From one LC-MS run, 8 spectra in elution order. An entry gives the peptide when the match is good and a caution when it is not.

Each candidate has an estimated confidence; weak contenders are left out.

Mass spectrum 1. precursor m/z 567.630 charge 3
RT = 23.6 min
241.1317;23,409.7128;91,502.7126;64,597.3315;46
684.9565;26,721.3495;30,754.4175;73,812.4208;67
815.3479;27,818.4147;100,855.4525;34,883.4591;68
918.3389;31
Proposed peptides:
* TRPIESQAPGVM(+15.99)DRK, tentative, 60%
* something unlisted, tentative, 40%
Observed mass: 1699.868 Da
Ions assigned:
  818.4147 y7
  409.7128 y7++
  597.3315 b5
  812.4208 b7 +SQ
  883.4591 b8 +A
  754.4175 y7-CH4SO
  241.1317 b2-NH3

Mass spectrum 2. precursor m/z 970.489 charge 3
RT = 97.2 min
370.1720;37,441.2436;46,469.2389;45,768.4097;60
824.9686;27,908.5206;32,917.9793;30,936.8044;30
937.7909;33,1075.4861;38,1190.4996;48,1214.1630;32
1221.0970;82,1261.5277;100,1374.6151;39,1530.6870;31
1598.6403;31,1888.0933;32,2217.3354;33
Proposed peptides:
* TPGNVVALRPMKDGVIADYETTATMMK, fairly confident, 90%
Modifications: none | Organism: Bacillus atrophaeus | Observed mass: 2908.445 Da | Residues whose order the peaks leave open: P2-N4, V6-R9, P10-D13, G14-V15, Y19-K27
Ions assigned:
  1075.4861 y9
  1190.4996 y10 +D
  1261.5277 y11 +A
  1374.6151 y12 +I
  1530.6870 y14 +GV
  1221.0970 y22++
  936.8044 y26+++
  370.1720 b4
  469.2389 b5 +V
  908.5206 b9
  768.4097 b15++
  824.9686 b16++ +I
  917.9793 b18++ +AD
  441.2436 a5

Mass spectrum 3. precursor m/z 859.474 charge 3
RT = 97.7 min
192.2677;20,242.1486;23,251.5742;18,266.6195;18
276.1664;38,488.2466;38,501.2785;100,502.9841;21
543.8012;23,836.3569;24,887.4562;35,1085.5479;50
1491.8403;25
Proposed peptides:
* AIIHKPTILFLDEPTTGLDPQTR, tentative, 60%
* something unlisted, tentative, 40%
Observed mass: 2575.400 Da
Ions assigned:
  276.1664 y2 +TR
  501.2785 y4 +PQ
  887.4562 y8
  1085.5479 y10 +PT
  1491.8403 b13

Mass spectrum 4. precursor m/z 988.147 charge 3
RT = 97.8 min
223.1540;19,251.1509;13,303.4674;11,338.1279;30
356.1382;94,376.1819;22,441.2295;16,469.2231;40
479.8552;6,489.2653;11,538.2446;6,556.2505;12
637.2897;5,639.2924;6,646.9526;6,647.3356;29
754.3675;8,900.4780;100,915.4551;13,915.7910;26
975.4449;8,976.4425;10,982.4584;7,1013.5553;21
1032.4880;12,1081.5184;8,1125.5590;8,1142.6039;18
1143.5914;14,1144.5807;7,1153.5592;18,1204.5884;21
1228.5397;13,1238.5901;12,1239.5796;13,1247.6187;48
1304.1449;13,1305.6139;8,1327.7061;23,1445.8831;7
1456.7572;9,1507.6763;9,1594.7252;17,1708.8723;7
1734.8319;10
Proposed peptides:
* MSHISTGGGASLEFMEGKELPGVSALNDK, fairly confident, 90%
Modifications: none | Organism: Bacillus atrophaeus | Observed mass: 2961.419 Da | Residues whose order the peaks leave open: M1-S2, G7-E13, F14-M15, G17-K18, P21-V23, S24-A25, N27-K29
Ions assigned:
  376.1819 y3 +NDK
  489.2653 y4 +L
  647.3356 y6 +SA
  900.4780 y9 +PGV
  1013.5553 y10 +L
  1142.6039 y11 +E
  1327.7061 y13 +GK
  1456.7572 y14 +E
  1153.5592 y23++
  1247.6187 y25++ +ST
  1304.1449 y26++ +I
  915.4551 y27+++ +H
  356.1382 b3 +MSH
  469.2231 b4 +I
  556.2505 b5 +S
  1228.5397 b13
  975.4449 b19++
  1125.5590 y11-NH3
  1144.5807 y23-H2O++
  1238.5901 y25-H2O++
  338.1279 b3-H2O
  538.2446 b5-H2O
  639.2924 b6-H2O
  1081.5184 b12-H2O
  441.2295 a4
  982.4584 precursor-NH3+++
  223.1540 internal-HI-CO
  251.1509 internal-HI
  915.7910 y27+++ M+1

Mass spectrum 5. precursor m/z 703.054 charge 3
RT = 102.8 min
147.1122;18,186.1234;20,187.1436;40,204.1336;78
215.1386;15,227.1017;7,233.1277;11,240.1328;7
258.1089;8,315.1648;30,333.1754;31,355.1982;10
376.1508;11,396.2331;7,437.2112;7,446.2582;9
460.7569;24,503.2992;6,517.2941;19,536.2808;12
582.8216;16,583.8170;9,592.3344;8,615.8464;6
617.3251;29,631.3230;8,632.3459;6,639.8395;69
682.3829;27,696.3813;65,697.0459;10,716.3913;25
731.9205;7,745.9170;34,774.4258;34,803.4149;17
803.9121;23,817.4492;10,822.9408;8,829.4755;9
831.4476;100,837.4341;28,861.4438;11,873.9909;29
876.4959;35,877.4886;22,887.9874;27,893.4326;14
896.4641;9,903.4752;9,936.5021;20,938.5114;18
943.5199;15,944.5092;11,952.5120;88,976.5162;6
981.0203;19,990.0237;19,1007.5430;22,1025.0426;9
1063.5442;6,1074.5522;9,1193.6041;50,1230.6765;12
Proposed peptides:
* RPRPNVAEIMNIVGNIEGK, confident, 99%
Modifications: none | Organism: Bacillus atrophaeus | Observed mass: 2106.140 Da | Residues whose order the peaks leave open: R1-A7
Ions assigned:
  147.1122 y1 +K
  204.1336 y2 +G
  333.1754 y3 +E
  446.2582 y4 +I
  617.3251 y6 +GN
  716.3913 y7 +V
  829.4755 y8 +I
  943.5199 y9 +N
  1074.5522 y10 +M
  396.2331 b7++
  460.7569 b8++ +E
  517.2941 b9++ +I
  582.8216 b10++ +M
  639.8395 b11++ +N
  696.3813 b12++ +I
  745.9170 b13++ +V
  774.4258 b14++ +G
  831.4476 b15++ +N
  887.9874 b16++ +I
  952.5120 b17++ +E
  981.0203 b18++ +G
  186.1234 y2-H2O
  315.1648 y3-H2O
  903.4752 b8-NH3
  631.3230 b11-NH3++
  822.9408 b15-NH3++
  697.0459 precursor-H2O+++

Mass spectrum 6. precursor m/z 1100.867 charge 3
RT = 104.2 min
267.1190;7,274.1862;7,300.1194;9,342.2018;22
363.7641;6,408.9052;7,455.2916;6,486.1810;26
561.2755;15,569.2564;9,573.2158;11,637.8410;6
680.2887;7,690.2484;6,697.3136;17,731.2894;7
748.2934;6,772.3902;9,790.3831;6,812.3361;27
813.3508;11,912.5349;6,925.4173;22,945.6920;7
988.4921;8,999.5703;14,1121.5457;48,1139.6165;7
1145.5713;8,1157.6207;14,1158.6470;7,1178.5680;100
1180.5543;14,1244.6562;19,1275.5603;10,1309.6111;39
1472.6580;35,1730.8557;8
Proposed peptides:
* VIEITESKVSASPDSADVYMGPVIDQGSYDK, fairly confident, 90%
Modifications: none | Organism: Bacillus atrophaeus | Observed mass: 3299.579 Da | Residues whose order the peaks leave open: V1-E3, T5-V9, S10-A11, P13-S15, A16-V18, P22-V23, G27-K31
Ions assigned:
  569.2564 y5
  697.3136 y6 +Q
  812.3361 y7 +D
  925.4173 y8 +I
  1121.5457 y10 +PV
  561.2755 y10++
  1178.5680 y11 +G
  1309.6111 y12 +M
  1472.6580 y13 +Y
  342.2018 b3 +VIE
  455.2916 b4 +I
  999.5703 b9
  1157.6207 b11 +SA
  1244.6562 b12 +S
  772.3902 b15++ +PDS
  680.2887 y6-NH3
  1139.6165 b11-H2O
  300.1194 internal-SPD
  486.1810 internal-PDSAD

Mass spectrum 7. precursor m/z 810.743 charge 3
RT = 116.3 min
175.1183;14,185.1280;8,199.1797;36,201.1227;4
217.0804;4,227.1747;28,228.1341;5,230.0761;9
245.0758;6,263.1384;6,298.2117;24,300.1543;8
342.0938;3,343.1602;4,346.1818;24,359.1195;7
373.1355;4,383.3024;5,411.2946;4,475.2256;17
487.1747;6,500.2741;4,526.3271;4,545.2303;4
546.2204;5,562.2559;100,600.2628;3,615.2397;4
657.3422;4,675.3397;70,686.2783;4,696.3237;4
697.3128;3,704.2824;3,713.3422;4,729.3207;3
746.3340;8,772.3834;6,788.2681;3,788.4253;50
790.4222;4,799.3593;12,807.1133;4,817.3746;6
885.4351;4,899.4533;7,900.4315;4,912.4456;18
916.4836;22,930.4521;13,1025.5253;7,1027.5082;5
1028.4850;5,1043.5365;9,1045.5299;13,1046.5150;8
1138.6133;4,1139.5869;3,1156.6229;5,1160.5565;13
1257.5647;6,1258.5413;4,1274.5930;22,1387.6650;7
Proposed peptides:
* LIAIDMDGTLLNDEQLISEGNR, confident, 99%
Modifications: none | Organism: Bacillus atrophaeus | Observed mass: 2429.207 Da | Residues whose order the peaks leave open: M6-D7, G8-T9, G20-N21
Ions assigned:
  175.1183 y1 +R
  346.1818 y3 +GN
  475.2256 y4 +E
  562.2559 y5 +S
  675.3397 y6 +I
  788.4253 y7 +L
  916.4836 y8 +Q
  1045.5299 y9 +E
  1160.5565 y10 +D
  1274.5930 y11 +N
  1387.6650 y12 +L
  227.1747 b2 +LI
  298.2117 b3 +A
  411.2946 b4 +I
  526.3271 b5 +D
  772.3834 b7 +MD
  930.4521 b9 +GT
  1043.5365 b10 +L
  1156.6229 b11 +L
  545.2303 y5-NH3
  899.4533 y8-NH3
  1027.5082 y9-H2O
  1028.4850 y9-NH3
  1257.5647 y11-NH3
  912.4456 b9-H2O
  1025.5253 b10-H2O
  1138.6133 b11-H2O
  199.1797 a2
  383.3024 a4
  185.1280 internal-IA
  201.1227 internal-IS
  217.0804 internal-SE
  228.1341 internal-LN
  230.0761 internal-ND
  245.0758 internal-DE
  300.1543 internal-AID
  343.1602 internal-LND
  359.1195 internal-NDE
  373.1355 internal-DEQ
  487.1747 internal-NDEQ

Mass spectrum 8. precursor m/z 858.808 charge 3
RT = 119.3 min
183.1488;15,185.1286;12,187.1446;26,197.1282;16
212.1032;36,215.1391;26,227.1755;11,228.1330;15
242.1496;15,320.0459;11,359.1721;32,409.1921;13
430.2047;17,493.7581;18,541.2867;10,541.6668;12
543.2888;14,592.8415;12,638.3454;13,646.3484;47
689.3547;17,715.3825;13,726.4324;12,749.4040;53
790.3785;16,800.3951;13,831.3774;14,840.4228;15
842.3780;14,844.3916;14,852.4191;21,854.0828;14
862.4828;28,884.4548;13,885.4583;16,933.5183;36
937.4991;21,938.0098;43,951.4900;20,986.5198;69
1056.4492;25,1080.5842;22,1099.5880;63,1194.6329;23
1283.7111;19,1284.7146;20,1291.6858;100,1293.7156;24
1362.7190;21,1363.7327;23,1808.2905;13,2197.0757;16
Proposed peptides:
* TLTEDKGIGAIIAPNFALGAVLMMK, fairly confident, 90%
Modifications: none | Organism: Bacillus atrophaeus | Observed mass: 2573.402 Da | Residues whose order the peaks leave open: T1-L2, T3-A10, G19-L22, M23-K25
Ions assigned:
  409.1921 y3 +MMK
  749.4040 y7
  862.4828 y8 +L
  933.5183 y9 +A
  1080.5842 y10 +F
  1194.6329 y11 +N
  1291.6858 y12 +P
  646.3484 y12++
  1362.7190 y13 +A
  215.1391 b2 +TL
  986.5198 b10
  493.7581 b10++
  1099.5880 b11 +I
  1283.7111 b13 +IA
  197.1282 b2-H2O
  541.2867 b11-H2O++
  1363.7327 b14-NH3
  187.1446 a2
  185.1286 internal-AI
  212.1032 internal-PN
  227.1755 internal-II
  228.1330 internal-GIG
  242.1496 internal-IGA
  359.1721 internal-PNF
  430.2047 internal-APNF
  543.2888 internal-PNFAL
  1284.7146 b13 M+1

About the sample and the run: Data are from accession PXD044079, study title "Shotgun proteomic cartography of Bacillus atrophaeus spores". Origin (species): Bacillus atrophaeus ATCC 9372. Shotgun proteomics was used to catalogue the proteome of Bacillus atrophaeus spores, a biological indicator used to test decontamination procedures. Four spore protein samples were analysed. The sample: strain: ATCC 9372; material: spores; extract: SDS-PAGE single band, trypsin digest. Protein cleavage by trypsin. The measurements were made on Q Exactive HF.